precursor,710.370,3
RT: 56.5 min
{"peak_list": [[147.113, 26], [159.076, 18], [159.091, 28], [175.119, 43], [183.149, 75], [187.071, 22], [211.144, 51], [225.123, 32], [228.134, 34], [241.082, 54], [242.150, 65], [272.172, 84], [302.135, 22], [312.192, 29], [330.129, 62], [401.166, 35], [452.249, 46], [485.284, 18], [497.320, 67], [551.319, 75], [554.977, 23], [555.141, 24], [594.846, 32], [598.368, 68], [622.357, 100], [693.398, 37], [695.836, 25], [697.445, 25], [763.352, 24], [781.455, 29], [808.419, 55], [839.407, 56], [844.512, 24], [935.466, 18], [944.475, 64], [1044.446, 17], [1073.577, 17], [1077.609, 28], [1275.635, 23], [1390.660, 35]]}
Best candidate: LQPLTSVDSDNDFVTPKPR, confident
Modified residues: none; Theoretical neutral mass: 2128.0800 Da; Explained intensity: 56%; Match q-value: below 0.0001; Stretches of unproven order: L1-Q2, P3-L4, T5-V7, S9-D10, N11-D12, F13-V14, P16-K17
Assignments: {"175.119": "y1 +R", "272.172": "y2 +P", "497.320": "y4 +PK", "598.368": "y5 +T", "844.512": "y7 +FV", "1073.577": "y9 +ND", "1275.635": "y11 +SD", "1390.660": "y12 +D", "695.836": "y12^2", "839.407": "y15^2 +TSV", "944.475": "y17^2 +PL", "242.150": "b2 +LQ", "935.466": "y17-18^2", "225.123": "b2-17", "622.357": "b6-18", "183.149": "internal PL-28", "211.144": "internal PL", "302.135": "internal SVD", "312.192": "internal PLT"}

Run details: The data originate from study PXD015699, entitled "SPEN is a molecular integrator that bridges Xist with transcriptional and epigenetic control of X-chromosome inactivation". The origin of the sample is Mus musculus. The sample: material: nuclear extract; extract: GFP-trap immunoprecipitate. Proteins were proteolysed with trypsin. Acquisition details: instrument Q Exactive HF-X, fragmentation HCD.